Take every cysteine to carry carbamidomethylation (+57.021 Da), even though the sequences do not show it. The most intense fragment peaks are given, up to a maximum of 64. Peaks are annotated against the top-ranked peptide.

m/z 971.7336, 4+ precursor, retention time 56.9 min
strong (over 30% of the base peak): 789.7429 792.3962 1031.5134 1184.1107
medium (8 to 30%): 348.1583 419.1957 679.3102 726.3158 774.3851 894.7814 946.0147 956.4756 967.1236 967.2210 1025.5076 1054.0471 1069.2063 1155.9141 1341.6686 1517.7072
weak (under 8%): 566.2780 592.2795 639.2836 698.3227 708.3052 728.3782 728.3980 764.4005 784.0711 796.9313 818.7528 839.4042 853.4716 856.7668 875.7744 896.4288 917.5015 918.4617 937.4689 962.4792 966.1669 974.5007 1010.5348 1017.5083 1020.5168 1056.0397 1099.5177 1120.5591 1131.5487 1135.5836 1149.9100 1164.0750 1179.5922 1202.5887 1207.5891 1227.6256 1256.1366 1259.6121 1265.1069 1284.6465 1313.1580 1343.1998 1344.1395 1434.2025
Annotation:
* 348.16 = b3
* 419.20 = b4
* 679.31 = b6
* 728.40 = b7-64
* 764.40 = a7
* 774.39 = b7-18
* 789.74 = y23^3
* 792.40 = b7
* 796.93 = y15^2
* 818.75 = y24^3
* 853.47 = y16^2
* 856.77 = y26^3
* 875.77 = y27^3
* 894.78 = y28^3
* 917.50 = y18^2
* 918.46 = y29^3
* 937.47 = y30^3
* 946.01 = y19^2
* 956.48 = y31^3
* 962.48 = y9
* 1010.53 = y20^2
* 1017.51 = b9
* 1031.51 = y33^3
* 1054.05 = y21^2
* 1069.21 = y34^3
* 1131.55 = b11
* 1135.58 = y22^2
* 1155.91 = y36^3
* 1179.59 = y37^3
* 1184.11 = y23^2
* 1202.59 = b12
* 1227.63 = y24^2
* 1256.14 = y25^2
* 1259.61 = b13
* 1284.65 = y26^2
* 1313.16 = y27^2
* 1341.67 = y28^2
* 1434.20 = y31^2
* 1517.71 = b17
First choice: SLM[Oxidation]APYLPQGGAGGGGSPYSEGGALYALGLIHANHGEGIK (high)
PTMs: oxidation on M3; Chemical formula: C172H263N47O54S; Share of listed intensity explained: 82%; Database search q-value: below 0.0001; Residues whose order the peaks leave open: S1-M3, P5-Y6, P8-Q9, G23-A24, Y26-I31, H32-K40

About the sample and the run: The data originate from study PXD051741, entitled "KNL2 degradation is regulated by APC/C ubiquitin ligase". Species: Arabidopsis thaliana. Experimental condition: extract: IgG bead affinity purification, in-gel tryptic digest. Protease used: trypsin. Measurements were performed with maXis as the instrument.